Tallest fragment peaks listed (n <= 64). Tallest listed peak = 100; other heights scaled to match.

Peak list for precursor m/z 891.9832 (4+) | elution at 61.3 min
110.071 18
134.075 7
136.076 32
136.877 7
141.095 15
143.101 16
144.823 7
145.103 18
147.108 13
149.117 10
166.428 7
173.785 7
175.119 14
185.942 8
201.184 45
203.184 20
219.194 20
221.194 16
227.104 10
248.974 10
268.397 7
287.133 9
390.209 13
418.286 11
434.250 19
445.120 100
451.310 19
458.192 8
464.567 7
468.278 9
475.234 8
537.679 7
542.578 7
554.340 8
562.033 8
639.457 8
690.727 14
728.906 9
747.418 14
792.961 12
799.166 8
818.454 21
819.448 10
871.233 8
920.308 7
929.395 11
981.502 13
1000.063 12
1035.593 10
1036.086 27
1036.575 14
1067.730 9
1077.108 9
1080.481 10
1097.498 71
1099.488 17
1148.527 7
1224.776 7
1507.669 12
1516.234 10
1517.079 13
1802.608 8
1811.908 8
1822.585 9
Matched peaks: {"175.119": "y1", "390.209": "y3", "929.395": "y7", "1097.498": "y9", "434.250": "b1", "747.418": "b4", "818.454": "b5", "981.502": "b6", "1000.063": "b13²⁺", "1035.593": "b14²⁺", "1080.481": "y9-NH3", "287.133": "int TNA", "136.076": "imm. Y", "819.448": "b5 M+1"}
Best hit: [+304.2054]-EIAEAYLGK[+304.2054]TVTNAVVTVPAYFNDSQR
Estimated confidence: high, 90%
Calculated monoisotopic mass: 3563.9085 Da
Error: -1.4 ppm
Share of listed intensity explained: 28%
Backbone bonds with an ion: 10 of 26
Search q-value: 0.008
Neutral mass: 3563.904 Da

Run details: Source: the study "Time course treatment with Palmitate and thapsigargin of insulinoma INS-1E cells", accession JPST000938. Sample species: Rattus rattus. Cleaved with trypsin. How were the spectra acquired? On LTQ Orbitrap Velos, using HCD.